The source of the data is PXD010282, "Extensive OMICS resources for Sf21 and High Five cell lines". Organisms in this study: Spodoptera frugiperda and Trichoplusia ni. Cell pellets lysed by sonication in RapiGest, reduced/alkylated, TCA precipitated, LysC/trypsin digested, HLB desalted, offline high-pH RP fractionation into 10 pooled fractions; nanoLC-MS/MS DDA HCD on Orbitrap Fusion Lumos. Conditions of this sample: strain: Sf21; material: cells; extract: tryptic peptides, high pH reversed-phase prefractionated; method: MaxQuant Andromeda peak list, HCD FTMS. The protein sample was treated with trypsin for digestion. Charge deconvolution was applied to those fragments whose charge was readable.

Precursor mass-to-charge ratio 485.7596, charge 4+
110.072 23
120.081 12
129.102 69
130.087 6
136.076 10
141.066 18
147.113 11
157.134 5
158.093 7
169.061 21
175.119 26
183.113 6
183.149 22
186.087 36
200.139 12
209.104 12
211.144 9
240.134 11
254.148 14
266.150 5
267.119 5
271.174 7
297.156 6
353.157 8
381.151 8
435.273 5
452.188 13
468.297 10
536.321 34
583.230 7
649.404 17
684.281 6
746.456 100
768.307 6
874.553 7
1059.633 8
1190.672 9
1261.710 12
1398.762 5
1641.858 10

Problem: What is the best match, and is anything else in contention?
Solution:
  ANIGDAHAMGQKPITFIR [very strong]

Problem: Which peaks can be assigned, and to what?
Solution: 175.119 (y(1)+), 435.273 (y(3)+), 536.321 (y(4)+), 649.404 (y(5)+), 746.456 (y(6)+), 874.553 (y(7)+), 1059.633 (y(9)+), 1190.672 (y(10)+), 1261.710 (y(11)+), 1398.762 (y(12)+), 1641.858 (y(15)+), 186.087 (b(2)+), 169.061 (b(2)-NH3+), 158.093 (a(2)+), 271.174 (a(3)+), 183.149 (PI-CO internal), 209.104 (AH internal), 211.144 (PI internal), 381.151 (GDAH internal), 110.072 (H immonium), 120.081 (F immonium)

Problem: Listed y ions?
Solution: y1, y3, y4, y5, y6, y7, y9, y10, y11, y12 and y15.

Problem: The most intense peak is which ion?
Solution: The signal at m/z 746.456 corresponds to y(6)+, namely the last 6 residues (PITFIR), charge 1+.

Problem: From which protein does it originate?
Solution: alanine transaminase (LOC118272351, A0A9R0D8L3, Spodoptera frugiperda), residues 95 to 112; it is shared, with other genes numbering 2.